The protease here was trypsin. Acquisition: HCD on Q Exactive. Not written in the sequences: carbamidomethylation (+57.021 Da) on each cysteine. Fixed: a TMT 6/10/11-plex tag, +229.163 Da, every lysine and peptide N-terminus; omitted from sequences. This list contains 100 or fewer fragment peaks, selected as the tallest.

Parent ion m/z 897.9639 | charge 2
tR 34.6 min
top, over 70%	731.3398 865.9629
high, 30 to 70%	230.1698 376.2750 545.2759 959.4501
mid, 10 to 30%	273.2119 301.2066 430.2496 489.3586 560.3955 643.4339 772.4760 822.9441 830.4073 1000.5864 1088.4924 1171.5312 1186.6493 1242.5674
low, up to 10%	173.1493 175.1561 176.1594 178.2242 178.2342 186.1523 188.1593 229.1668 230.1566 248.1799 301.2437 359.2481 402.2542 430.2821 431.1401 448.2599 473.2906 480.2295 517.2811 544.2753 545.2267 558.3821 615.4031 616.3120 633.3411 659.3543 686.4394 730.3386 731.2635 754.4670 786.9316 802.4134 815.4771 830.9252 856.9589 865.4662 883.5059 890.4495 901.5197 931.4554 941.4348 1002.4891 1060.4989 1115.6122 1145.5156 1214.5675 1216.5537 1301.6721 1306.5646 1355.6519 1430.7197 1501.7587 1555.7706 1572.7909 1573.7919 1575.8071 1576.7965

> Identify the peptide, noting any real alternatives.
AEDADVEEM[Oxidation]ALK
How sure: 99%
Also possible: none close

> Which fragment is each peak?
whole tag 230.1698, a1 273.2119, b1 301.2066, y1-NH3 359.2481, y1 376.2750, a2 402.2542, b2 430.2496, EDAD internal 431.1401, y2 489.3586, a3 517.2811, b3 545.2759, y3 560.3955, b4 616.3120, y4-CH4SO 643.4339, b5 731.3398, y5-CH4SO 772.4760, a6 802.4134, b6 830.4073, precursor-CH4SO(2+) 865.9629, y6-CH4SO 901.5197, a7 931.4554, b7-H2O 941.4348, b7 959.4501, y7-CH4SO 1000.5864, a8 1060.4989, b8 1088.4924, y8-CH4SO 1115.6122, b9-CH4SO 1171.5312, y9-CH4SO 1186.6493, b10-CH4SO 1242.5674, y10-CH4SO 1301.6721, b10 1306.5646, b11-CH4SO 1355.6519, y11-CH4SO 1430.7197